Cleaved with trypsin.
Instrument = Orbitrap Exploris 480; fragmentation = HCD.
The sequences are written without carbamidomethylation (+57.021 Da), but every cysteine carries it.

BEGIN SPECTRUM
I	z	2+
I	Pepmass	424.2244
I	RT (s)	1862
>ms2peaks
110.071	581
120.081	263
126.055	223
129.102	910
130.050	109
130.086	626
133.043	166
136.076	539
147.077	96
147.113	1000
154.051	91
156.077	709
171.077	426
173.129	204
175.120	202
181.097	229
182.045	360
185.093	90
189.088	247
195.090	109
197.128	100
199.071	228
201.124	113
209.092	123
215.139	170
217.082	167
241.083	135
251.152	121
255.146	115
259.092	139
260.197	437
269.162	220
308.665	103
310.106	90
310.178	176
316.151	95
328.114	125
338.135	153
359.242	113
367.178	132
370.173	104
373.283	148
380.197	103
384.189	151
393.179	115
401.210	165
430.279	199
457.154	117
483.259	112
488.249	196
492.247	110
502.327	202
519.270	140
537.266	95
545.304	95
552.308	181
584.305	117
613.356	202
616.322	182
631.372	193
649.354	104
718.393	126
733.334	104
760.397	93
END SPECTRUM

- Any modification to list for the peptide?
  No, there is none to report.

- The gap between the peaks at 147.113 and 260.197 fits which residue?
  gap=113.084; residue=leucine or isoleucine (L/I); residue mass=113.084

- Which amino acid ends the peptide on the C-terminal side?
  Lysine (K).

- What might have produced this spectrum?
  #1 ESEEILK [98%]

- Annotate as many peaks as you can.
  y1: 147.113
y2: 260.197
y3: 373.283
y4: 502.327
y5: 631.372
y6: 718.393
b2: 217.082
y1-H2O: 129.102
y1-NH3: 130.086
y5-H2O: 613.356
b2-H2O: 199.071
b3-H2O: 328.114
b4-H2O: 457.154
a2: 189.088

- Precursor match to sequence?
  m/z calculated: 424.2240. Resulting error: +0.9 ppm.

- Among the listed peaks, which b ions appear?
  b2.